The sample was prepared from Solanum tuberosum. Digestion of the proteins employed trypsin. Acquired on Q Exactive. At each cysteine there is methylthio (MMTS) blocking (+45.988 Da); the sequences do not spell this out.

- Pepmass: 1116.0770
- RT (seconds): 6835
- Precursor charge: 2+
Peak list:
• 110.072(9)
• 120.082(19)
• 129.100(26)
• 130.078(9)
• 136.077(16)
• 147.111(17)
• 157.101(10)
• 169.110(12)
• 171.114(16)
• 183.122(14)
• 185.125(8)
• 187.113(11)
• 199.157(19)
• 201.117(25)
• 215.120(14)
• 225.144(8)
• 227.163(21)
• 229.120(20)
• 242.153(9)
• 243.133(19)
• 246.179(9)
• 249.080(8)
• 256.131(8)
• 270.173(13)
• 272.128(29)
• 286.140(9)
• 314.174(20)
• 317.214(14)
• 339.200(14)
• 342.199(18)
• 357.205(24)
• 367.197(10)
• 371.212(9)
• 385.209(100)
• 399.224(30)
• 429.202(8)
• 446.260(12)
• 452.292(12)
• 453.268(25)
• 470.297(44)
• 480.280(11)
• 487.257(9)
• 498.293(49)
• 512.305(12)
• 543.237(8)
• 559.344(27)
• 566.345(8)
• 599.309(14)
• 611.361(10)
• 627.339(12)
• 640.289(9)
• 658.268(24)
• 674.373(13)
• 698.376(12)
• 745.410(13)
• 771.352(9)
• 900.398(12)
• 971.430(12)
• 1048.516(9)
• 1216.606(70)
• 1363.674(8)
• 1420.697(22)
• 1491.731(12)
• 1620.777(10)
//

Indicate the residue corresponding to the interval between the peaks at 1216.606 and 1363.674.
Spacing 147.068 -> phenylalanine (F), residue mass 147.068.

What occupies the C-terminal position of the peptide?
Lysine, symbol K.

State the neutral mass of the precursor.
Neutral mass = 2 × (m/z − 1.00728) = 2230.139 Da.

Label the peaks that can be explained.
120.082 is immonium F, 147.111 is y1, 171.114 is b2, 246.179 is y2, 256.131 is internal-PAS, 314.174 is internal-IEA, 367.197 is b4-H2O, 385.209 is b4, 446.260 is y4, 470.297 is a5, 480.280 is b5-H2O, 498.293 is b5, 543.237 is internal-PASSEA, 559.344 is y5, 674.373 is y6, 745.410 is y7, 1048.516 is y10, 1216.606 is y12, 1363.674 is y13, 1420.697 is y14, 1491.731 is y15, 1620.777 is y16

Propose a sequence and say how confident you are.
LGVDIIEAGFPASSEADLEAVK (99%)

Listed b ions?
b2, b4 and b5.

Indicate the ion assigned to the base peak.
The m/z 385.209 peak is b4, meaning the first 4 residues (LGVD), charge 1+.

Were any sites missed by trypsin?
Count: 0.

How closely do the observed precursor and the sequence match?
Error +1.1 ppm vs. calculated m/z 1116.0757.